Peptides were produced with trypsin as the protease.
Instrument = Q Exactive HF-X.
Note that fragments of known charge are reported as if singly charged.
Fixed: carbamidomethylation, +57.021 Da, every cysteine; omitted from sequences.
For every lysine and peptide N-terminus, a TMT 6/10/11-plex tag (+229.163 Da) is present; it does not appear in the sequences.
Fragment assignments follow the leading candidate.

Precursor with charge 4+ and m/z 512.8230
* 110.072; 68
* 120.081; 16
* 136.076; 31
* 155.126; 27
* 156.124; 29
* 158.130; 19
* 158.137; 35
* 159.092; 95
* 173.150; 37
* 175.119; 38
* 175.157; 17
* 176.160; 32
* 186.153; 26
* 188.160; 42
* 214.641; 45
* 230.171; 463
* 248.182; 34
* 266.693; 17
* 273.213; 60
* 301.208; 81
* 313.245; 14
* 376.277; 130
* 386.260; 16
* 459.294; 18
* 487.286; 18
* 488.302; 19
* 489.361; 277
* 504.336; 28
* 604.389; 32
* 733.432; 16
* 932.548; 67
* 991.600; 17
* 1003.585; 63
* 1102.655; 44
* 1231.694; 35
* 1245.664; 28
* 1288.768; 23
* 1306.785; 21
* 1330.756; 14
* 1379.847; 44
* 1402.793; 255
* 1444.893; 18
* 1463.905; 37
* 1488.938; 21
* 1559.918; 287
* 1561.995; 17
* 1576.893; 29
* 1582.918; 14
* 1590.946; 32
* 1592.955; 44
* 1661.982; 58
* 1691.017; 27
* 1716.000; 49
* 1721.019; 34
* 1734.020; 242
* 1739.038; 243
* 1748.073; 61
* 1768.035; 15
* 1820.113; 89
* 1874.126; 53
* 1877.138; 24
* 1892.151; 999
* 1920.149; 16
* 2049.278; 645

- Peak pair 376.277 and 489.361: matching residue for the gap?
  For a gap of 113.084, the match is leucine or isoleucine (L/I), with residue mass 113.084.

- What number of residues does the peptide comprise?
  Residue count: 10.

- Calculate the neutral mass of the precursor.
  That works out to 2047.263 Da: (m/z − 1.00728) × 4.

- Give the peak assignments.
  376.277 is y1; 489.361 is y2; 604.389 is y3; 733.432 is y4; 1561.995 is y8; 1748.073 is y9; 301.208 is b1; 487.286 is b2; 1444.893 is b7; 1559.918 is b8; 273.213 is a1; 459.294 is a2; 159.092 is W immonium; 230.171 is whole tag

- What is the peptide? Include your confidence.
  AWGGKKEN(deam)LK [very strong]

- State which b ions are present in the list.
  b1, b2, b7 and b8.

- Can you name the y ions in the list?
  y1, y2, y3, y4, y8 and y9.

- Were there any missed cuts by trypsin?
  No cut occurred after K5 and K6, so the count is 2.

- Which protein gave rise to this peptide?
  Fructose-bisphosphate aldolase A (ALDOA, P04075), residues 313 to 322.